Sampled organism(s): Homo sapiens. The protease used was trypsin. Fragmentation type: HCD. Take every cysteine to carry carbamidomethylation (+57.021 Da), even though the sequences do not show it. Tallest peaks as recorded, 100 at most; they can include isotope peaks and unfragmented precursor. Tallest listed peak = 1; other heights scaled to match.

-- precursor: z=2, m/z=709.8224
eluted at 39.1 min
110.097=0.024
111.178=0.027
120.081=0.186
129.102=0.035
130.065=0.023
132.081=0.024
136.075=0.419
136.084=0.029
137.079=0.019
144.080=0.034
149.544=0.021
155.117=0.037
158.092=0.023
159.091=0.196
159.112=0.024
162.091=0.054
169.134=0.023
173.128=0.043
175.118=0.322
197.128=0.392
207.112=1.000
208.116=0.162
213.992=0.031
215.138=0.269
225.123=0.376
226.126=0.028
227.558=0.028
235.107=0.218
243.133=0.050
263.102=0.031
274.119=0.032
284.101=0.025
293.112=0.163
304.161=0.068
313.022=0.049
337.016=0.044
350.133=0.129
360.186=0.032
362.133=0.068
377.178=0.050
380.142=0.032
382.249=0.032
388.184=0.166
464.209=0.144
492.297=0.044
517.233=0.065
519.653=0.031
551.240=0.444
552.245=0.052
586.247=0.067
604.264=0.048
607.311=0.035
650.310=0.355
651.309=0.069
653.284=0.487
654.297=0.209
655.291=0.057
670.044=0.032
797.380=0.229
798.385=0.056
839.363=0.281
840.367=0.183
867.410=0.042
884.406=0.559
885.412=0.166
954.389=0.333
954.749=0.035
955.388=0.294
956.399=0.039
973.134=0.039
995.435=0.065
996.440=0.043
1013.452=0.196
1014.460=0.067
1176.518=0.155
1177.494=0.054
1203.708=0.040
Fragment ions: {"175.118": "y1", "377.178": "y3", "464.209": "y4", "551.240": "y5", "650.310": "y6", "797.380": "y7", "884.406": "y8", "1013.452": "y9", "1176.518": "y10", "243.133": "b2", "158.092": "y1-NH3", "995.435": "y9-H2O", "225.123": "b2-H2O", "388.184": "b3-H2O", "517.233": "b4-H2O", "604.264": "b5-H2O", "215.138": "a2", "207.112": "internal-SF-CO", "235.107": "internal-SF", "293.112": "internal-YE", "362.133": "internal-YES-H2O", "380.142": "internal-YES", "120.081": "imm. F", "136.075": "imm. Y", "137.079": "imm. Y iso1", "208.116": "internal-SF-CO iso1", "226.126": "b2-H2O iso1", "552.245": "y5 iso1", "651.309": "y6 iso1", "798.385": "y7 iso1", "885.412": "y8 iso1", "996.440": "y9-H2O iso1", "1014.460": "y9 iso1"}
Matches:
- (ac)-SLYESFVSSSDR | 0.99
Formula: C61H91N15O24
Calculated monoisotopic mass: 1417.6361 Da
Mass error: -4.2 ppm
Matched intensity: 62%
Backbone bonds with an ion: 9 of 11
Source protein: Negative elongation factor E (NELFE, P18615)
Organism: Homo sapiens
Precursor neutral mass: 1417.630 Da
Order taken from the database: S1-L2, S10-D11